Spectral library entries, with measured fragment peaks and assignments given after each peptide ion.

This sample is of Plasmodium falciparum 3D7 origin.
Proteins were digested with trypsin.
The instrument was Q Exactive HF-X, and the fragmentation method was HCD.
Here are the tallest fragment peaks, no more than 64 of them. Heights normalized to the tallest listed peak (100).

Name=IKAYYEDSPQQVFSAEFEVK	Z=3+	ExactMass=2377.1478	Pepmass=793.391
169.098,8
171.114,8
183.114,7
185.093,6 <internal SP>
185.165,18
187.145,8
215.011,12
215.139,16
226.119,31 <internal PQ>
228.135,13 <internal QV>
242.187,11 <b2>
246.182,13 <y2>
315.203,35
337.152,5
354.177,21 <internal PQQ>
357.215,7 <y3-H2O>
375.224,6 <y3>
391.199,12
406.163,4 <internal EFE>
435.188,7 <internal FSAE>
441.207,3 <internal SPQQ>
453.246,5 <internal PQQV>
476.287,6 <b4>
500.284,21
522.294,19 <y4>
554.263,6
564.233,8
574.358,6
599.356,18
639.346,6 <b5>
651.339,12 <y5>
654.310,14
662.320,9 <b11(2+)>
676.823,5
711.297,8
722.373,24 <y6>
785.353,12
809.405,52 <y7>
811.396,8
813.501,10
883.426,11 <b7>
888.530,10
916.393,12
956.474,100 <y8>
970.451,32 <b8>
1001.593,7
1029.482,9
1055.541,37 <y9>
1079.566,5
1166.572,11 <y10-NH3>
1183.598,21 <y10>
1186.584,12
1195.567,20 <b10>
1245.639,4
1271.583,4
1294.641,4 <y11-NH3>
1323.620,10 <b11>
1325.656,4
1359.689,4
1384.644,3
1456.715,3
1483.736,6
1484.712,7
1597.840,3
//
Confidence: 99%